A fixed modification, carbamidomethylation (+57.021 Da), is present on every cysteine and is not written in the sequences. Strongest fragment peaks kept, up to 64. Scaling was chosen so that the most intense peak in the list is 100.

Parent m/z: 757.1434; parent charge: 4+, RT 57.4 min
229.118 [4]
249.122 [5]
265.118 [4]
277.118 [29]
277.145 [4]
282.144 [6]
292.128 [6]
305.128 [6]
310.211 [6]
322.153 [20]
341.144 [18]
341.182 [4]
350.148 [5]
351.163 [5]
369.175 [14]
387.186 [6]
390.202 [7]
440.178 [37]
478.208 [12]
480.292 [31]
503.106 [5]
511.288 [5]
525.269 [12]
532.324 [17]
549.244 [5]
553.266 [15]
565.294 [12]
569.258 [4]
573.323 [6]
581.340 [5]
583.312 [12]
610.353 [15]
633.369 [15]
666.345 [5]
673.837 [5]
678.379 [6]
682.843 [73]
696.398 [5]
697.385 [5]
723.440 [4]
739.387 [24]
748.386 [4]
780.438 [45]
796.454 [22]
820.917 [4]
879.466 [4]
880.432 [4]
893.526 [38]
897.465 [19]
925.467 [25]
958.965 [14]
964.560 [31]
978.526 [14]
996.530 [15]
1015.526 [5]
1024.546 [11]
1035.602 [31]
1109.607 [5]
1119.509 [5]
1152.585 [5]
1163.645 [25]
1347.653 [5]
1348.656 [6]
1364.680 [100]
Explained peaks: 480.292 y4, 581.340 y5 +T, 925.467 y8 +ENT, 1024.546 y9 +V, 1152.585 y10 +Q, 1364.680 y12 +PD, 682.843 y12++, 739.387 y13++ +L, 820.917 y14++ +Y, 958.965 y16++ +FE, 1015.526 y17++ +I, 748.386 y19+++ +NV, 229.118 b2 +EV, 387.186 b4 +AS, 583.312 b6 +PV, 696.398 b7 +L, 897.465 b9 +SN, 996.530 b10 +V, 1109.607 b11 +I, 390.202 y7-NH3++, 1347.653 y12-NH3, 673.837 y12-H2O++, 282.144 b3-H2O, 369.175 b4-H2O, 565.294 b6-H2O, 678.379 b7-H2O, 879.466 b9-H2O, 880.432 b9-NH3, 978.526 b10-H2O, 249.122 internal-FE-CO, 277.118 internal-FE, 310.211 internal-PVL, 341.144 internal-PDQ, 440.178 internal-FEY, 511.288 internal-PVLSN, 553.266 internal-IFEY, 569.258 internal-PDQVE, 610.353 internal-PVLSNV, 1348.656 y12-NH3 M+1
Leading candidate: EVASPVLSNVIFEYLPDQVENTTPHVK
Estimated confidence: 0.99
Modifications: none
Theoretical neutral mass: 3024.5444 Da
Backbone bonds with an ion: 16 of 26
Source protein: Inter-alpha-trypsin inhibitor heavy chain H4-like (NEZAVI_LOCUS9453, A0A9P0HD59)
Organism: Nezara viridula
Precursor neutral mass: 3024.544 Da

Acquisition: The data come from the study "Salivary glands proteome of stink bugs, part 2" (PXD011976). The sample material stems from Nezara viridula. Sample details: material: salivary glands; sex and stage: mature female; extract: soluble protein extract, trypsin digest. Protease: trypsin. The mass spectrometer was Q Exactive Plus.